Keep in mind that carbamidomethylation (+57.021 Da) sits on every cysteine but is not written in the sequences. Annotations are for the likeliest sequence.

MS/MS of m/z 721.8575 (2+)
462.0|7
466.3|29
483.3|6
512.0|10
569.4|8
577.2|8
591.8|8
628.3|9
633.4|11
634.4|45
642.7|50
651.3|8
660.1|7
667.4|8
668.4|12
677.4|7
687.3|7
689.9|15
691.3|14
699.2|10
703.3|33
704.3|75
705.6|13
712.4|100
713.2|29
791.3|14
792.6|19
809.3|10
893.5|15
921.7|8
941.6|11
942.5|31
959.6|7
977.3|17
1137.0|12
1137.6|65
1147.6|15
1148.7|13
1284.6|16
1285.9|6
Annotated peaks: y4 = 466.3; y6 +PA = 634.4; y9 +TAS = 893.5; y11 +PF = 1137.6; y11 2+ = 569.4; y12 +M[Oxidation] = 1284.6; y12 2+ = 642.7; b6 = 651.3; b8 +AS = 809.3; b10 +PA = 977.3; b7-H2O = 704.3; b8-H2O = 791.3; b10-H2O = 959.6; precursor-H2O 2+ = 712.4
Leading candidate: SAM[Oxidation]PFTASPAPSTR[Label:13C(6)]
Estimated confidence: 0.90
PTMs: oxidation on M3 and a heavy SILAC label on R14 | Precursor mass error: +2.6 ppm | Cleavages seen: 6 of 13 | Taxon: Mus musculus

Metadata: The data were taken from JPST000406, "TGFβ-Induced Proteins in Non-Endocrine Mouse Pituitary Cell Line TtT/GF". Source organism: Mus musculus. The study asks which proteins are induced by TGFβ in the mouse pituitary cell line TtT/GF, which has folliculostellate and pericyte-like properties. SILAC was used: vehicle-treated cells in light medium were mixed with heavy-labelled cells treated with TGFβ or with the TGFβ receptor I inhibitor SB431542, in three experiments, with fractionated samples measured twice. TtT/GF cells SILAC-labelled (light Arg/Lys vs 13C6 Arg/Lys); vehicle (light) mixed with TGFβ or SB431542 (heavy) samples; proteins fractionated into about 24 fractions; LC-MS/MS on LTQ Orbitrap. Digested with trypsin. The instrument was LTQ Orbitrap. Low-resolution MS/MS; allow 0.5 m/z on fragment masses.